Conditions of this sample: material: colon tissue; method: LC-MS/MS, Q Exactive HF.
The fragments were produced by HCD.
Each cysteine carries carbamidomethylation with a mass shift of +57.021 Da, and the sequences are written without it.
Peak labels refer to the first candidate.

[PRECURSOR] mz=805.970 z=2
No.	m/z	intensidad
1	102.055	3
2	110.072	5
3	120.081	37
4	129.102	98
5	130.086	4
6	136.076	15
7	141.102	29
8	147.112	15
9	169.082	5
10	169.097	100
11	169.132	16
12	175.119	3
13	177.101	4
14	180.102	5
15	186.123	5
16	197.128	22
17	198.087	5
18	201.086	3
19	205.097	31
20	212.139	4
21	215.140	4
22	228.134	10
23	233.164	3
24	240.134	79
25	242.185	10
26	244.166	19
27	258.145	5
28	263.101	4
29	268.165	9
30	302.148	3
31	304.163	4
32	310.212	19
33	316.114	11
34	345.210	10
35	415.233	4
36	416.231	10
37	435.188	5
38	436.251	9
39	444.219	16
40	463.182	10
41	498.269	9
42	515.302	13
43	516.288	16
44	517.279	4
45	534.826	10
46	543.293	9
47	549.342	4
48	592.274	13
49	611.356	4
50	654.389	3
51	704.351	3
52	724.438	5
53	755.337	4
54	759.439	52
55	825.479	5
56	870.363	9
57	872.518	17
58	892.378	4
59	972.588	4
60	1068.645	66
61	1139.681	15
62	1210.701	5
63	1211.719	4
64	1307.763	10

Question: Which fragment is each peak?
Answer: 120.081: immonium F | 129.102: y1-H2O | 130.086: y1-NH3 | 147.112: y1 | 177.101: a2 | 205.097: b2 | 240.134: internal PAA | 244.166: y2 | 268.165: internal VPA | 302.148: internal PFG | 304.163: b3 | 310.212: internal PVL | 345.210: y3 | 415.233: internal LPFG | 534.826: y10^2+ | 543.293: b6 | 549.342: internal PAAPVL | 611.356: internal PVLPFG | 654.389: y13^2+ | 759.439: y7 | 872.518: y8 | 1068.645: y10 | 1139.681: y11 | 1307.763: y13

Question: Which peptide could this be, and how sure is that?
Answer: FGVPAAPVLPFGLTPK [near certain, 99%]

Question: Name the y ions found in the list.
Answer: y1, y2, y3, y7, y8, y10, y11 and y13.

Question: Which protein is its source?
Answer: Protein diaphanous homolog 1 (DIAPH1, O60610), residues 755 to 770.

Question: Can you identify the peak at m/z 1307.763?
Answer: m/z 1307.763 is due to y13, that is, the last 13 residues (PAAPVLPFGLTPK), charge 1+.